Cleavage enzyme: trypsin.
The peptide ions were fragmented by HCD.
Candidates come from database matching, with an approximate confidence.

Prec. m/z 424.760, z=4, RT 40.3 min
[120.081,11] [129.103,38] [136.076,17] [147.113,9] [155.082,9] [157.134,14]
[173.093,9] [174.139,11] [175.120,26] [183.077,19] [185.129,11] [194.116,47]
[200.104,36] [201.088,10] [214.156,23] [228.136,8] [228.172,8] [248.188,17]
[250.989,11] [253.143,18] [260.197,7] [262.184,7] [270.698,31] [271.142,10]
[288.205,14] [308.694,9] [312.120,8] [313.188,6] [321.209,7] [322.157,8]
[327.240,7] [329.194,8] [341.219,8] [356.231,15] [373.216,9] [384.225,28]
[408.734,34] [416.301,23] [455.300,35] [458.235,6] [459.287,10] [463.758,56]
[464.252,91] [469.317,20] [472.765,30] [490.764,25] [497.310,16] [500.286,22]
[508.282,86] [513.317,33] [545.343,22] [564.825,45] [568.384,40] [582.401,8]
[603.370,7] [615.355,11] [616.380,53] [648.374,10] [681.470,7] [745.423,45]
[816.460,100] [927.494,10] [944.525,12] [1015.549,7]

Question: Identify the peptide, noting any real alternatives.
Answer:
- VKQVLLAQAEAEKIR (99%)

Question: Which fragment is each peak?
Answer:
157.134,int LA-CO
173.093,int AE-CO
175.120,y1
183.077,int AE-H2O
185.129,int LA
200.104,int AQ
201.088,int AE
228.136,int QV
228.172,b2
271.142,int AQA
288.205,y2
308.694,y5++
313.188,int LAQ
341.219,int QVL
356.231,b3
373.216,y6++
384.225,int LAQA
408.734,y7++
416.301,y3
455.300,b4
463.758,y8-H2O++
464.252,y8-NH3++
469.317,int KQVL
472.765,y8++
508.282,y9++
545.343,y4
564.825,y10++
568.384,b5
616.380,y5
681.470,b6
745.423,y6
816.460,y7
927.494,y8-NH3
944.525,y8
1015.549,y9

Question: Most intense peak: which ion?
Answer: m/z 816.460 is assigned as y7, that is, the last 7 residues (AEAEKIR), charge 1+.

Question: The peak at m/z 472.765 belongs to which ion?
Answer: That's y8++ at m/z 472.765, in other words the last 8 residues (QAEAEKIR), charge 2+.

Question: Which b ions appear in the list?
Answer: b2, b3, b4, b5 and b6.